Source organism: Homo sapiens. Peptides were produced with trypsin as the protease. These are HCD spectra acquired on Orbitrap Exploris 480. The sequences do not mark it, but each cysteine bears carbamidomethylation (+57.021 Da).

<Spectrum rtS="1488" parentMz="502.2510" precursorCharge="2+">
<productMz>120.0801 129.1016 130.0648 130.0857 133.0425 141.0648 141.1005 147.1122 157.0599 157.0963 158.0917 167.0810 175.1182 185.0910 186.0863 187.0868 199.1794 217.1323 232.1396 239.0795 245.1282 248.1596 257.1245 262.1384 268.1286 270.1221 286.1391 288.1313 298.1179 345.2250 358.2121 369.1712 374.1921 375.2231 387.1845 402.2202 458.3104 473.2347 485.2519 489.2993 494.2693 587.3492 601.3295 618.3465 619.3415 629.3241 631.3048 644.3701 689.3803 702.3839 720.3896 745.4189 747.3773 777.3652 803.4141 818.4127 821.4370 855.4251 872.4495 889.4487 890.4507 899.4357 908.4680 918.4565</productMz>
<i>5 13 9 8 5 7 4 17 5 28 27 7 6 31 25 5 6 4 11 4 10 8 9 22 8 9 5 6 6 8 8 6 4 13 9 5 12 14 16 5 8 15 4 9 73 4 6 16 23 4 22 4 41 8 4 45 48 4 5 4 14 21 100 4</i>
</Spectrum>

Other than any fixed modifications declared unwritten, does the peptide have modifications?
No, nothing to report.

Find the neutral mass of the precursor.
It is 1002.487 Da, since (m/z − 1.00728) × 2 gives that value.

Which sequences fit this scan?
NAACELLGR, high, 99%

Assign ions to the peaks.
175.1182 is y1, 232.1396 is y2, 345.2250 is y3, 458.3104 is y4, 587.3492 is y5, 747.3773 is y6, 374.1921 is y6²⁺, 818.4127 is y7, 889.4487 is y8, 186.0863 is b2, 257.1245 is b3, 158.0917 is a2, 133.0425 is immonium C(cam)

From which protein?
Adenine phosphoribosyltransferase (APRT, P07741), residues 137 to 145.

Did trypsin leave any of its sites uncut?
No, none.

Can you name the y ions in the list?
y1, y2, y3, y4, y5, y6, y7 and y8.